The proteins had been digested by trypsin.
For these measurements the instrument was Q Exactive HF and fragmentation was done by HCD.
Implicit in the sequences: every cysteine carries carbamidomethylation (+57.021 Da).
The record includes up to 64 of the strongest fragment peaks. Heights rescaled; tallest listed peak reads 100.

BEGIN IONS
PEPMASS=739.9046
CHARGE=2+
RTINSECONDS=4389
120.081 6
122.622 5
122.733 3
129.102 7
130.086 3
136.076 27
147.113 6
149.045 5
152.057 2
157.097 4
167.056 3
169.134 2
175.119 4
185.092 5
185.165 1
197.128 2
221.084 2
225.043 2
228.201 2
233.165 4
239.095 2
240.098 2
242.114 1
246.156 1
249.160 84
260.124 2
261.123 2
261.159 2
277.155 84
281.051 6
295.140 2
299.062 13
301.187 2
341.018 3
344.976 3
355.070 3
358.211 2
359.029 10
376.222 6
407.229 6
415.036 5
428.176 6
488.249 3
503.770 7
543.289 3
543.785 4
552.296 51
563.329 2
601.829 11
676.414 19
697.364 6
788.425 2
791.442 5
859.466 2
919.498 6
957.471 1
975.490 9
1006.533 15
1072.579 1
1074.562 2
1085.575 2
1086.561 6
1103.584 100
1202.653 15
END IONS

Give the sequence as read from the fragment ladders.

Neutral precursor mass: 1477.795 Da, from m/z 739.9046 at charge 2+.

Starting from water plus a proton (19.018), the y series reads from the C-terminus:
y1 147.113: +128.095 = K
y3 407.229: +260.116 = a gap that could be L/I + M(+15.99), or P + Y
y4 563.329: +156.100 = R
y5 676.414: +113.085 = L/I
y6 791.442: +115.028 = D
y7 919.498: +128.056 = Q
y8 1006.533: +87.035 = S
y9 1103.584: +97.051 = P
y10 1202.653: +99.069 = V
Interval from the last y ion to the full peptide (MH+): 276.15 = a gap that could be L/I + Y

b ions read from the N-terminal end; the starting point is a proton (1.007):
b2 277.155: +276.148 = a gap that could be L/I + Y
b3 376.222: +99.067 = V
b 1072.579: +696.357 = an unread stretch
From the last b ion to the whole peptide (MH+ - H2O): 388.21 = an unread stretch

So far the sequence reads [276.148 Da]VPSQDLR[260.116 Da]K, with masses in place of the unread parts. Any L could be I.

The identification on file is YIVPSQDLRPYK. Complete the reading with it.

YI weighs 276.147, for the gap of 276.148.
PY weighs 260.116, for the gap of 260.116.
Peptide mass: 1477.793 Da (calculated).

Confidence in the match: confident, 99%
Peaks accounted for: y1-H2O 129.102, y1-NH3 130.086, imm. Y 136.076, y1 147.113, internal PS-CO 157.097, internal VP-CO 169.134, internal PS 185.092, internal VP 197.128, a2 249.160, internal PY 261.123, b2 277.155, b3-H2O 358.211, b3 376.222, y3 407.229, internal PSQD 428.176, y8^2 503.770, y9-H2O^2 543.289, y9-NH3^2 543.785, y9^2 552.296, y4 563.329, y10^2 601.829, y5 676.414, internal PSQDLR 697.364, y6 791.442, y7 919.498, y8 1006.533, b9 1072.579, y9-H2O 1085.575, y9-NH3 1086.561, y9 1103.584, y10 1202.653